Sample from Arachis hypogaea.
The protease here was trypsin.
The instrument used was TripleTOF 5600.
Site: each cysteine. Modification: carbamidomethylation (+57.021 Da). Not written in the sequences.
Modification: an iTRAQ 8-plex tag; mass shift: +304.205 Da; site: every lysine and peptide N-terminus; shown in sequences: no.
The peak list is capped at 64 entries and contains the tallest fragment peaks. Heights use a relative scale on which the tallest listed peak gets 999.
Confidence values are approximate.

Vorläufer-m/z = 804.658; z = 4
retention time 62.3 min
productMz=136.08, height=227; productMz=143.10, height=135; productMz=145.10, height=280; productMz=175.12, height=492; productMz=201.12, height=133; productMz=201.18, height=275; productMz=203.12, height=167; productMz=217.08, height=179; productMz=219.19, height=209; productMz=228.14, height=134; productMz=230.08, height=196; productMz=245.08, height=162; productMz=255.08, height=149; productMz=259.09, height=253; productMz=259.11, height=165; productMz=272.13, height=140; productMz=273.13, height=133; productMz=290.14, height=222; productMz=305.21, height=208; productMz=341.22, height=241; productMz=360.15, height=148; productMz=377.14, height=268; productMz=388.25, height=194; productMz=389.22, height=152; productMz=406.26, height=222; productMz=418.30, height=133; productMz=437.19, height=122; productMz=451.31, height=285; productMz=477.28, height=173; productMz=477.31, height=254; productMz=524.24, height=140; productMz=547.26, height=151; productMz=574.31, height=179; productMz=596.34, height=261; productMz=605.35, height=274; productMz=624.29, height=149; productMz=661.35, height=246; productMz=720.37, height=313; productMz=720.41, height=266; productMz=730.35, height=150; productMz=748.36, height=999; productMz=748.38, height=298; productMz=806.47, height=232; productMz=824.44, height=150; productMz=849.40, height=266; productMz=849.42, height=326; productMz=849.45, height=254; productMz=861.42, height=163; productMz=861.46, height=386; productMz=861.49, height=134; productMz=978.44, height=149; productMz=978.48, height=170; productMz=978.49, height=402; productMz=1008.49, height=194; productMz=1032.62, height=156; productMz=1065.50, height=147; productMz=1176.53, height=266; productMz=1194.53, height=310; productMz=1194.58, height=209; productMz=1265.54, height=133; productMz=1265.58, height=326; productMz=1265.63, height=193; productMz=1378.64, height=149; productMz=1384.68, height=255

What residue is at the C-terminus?
R, that is, arginine.

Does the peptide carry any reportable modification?
The answer is no.

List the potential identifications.
TAQDEESEALLNLLFNDFLSSGQVDR, probability 99%

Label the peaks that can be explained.
175.12 -> y1 +R; 290.14 -> y2 +D; 389.22 -> y3 +V; 574.31 -> y5 +GQ; 748.36 -> y7 +SS; 406.26 -> b1 +T; 605.35 -> b3 +AQ; 720.37 -> b4 +D; 849.42 -> b5 +E; 978.48 -> b6 +E; 1065.50 -> b7 +S; 1194.53 -> b8 +E; 1265.58 -> b9 +A; 1378.64 -> b10 +L; 272.13 -> y2-H2O; 730.35 -> y7-H2O; 1176.53 -> b8-H2O; 341.22 -> internal LLN; 360.15 -> internal SSGQ; 377.14 -> internal FND

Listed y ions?
y1, y2, y3, y5 and y7.

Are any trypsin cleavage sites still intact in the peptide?
Missed sites: 0.

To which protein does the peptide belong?
Nucleoporin Nup133/Nup155-like N-terminal domain-containing protein (Ahy_A07g031076, A0A445C2T7), residues 619 to 644; it is shared, with other genes numbering 1.

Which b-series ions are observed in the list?
b1, b3, b4, b5, b6, b7, b8, b9 and b10.